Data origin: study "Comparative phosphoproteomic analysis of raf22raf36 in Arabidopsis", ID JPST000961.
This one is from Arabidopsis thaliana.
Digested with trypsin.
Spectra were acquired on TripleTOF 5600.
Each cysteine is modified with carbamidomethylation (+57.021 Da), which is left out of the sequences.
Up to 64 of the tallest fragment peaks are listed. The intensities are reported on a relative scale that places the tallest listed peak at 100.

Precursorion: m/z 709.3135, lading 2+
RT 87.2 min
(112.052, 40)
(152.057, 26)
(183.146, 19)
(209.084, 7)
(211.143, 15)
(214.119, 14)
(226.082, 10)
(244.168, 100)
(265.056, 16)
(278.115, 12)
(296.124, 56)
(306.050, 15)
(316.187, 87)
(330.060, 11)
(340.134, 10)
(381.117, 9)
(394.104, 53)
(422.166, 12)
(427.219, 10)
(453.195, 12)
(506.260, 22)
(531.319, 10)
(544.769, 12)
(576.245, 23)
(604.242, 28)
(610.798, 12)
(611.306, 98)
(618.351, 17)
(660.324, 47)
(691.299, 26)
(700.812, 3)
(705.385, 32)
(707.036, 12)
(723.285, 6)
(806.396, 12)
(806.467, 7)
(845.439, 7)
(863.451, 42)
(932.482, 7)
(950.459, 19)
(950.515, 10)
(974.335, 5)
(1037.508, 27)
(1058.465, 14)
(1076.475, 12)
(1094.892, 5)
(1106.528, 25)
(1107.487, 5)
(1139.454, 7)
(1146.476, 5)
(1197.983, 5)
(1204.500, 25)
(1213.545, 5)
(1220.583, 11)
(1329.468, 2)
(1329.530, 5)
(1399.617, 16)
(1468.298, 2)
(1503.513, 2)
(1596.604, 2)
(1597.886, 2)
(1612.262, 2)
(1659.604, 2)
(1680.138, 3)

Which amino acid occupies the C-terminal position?
That is lysine (K).

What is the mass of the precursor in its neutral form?
Taking the proton mass 1.00728 off the m/z and then multiplying by 2 gives 1416.612 Da.

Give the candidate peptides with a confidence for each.
#1 VNS(+79.97)SSGTSSSSIPK - 0.99

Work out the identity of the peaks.
244.17 y2
531.32 y5
618.35 y6
705.39 y7
863.45 y9
1037.51 y11
1204.50 y12
214.12 b2
381.12 b3
974.34 b10
845.44 y9-H2O
932.48 y10-H2O
1106.53 y12-H3PO4
1220.58 y13-H3PO4
610.80 y13-H3PO4²⁺
1076.48 b12-H3PO4
660.32 p-H3PO4²⁺
700.81 p-NH3²⁺

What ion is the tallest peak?
The peak at m/z 244.168 is the ion y2, which here means the last 2 residues (PK), charge 1+.

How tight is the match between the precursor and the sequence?
The expected m/z is 709.3140, making the error -0.6 ppm.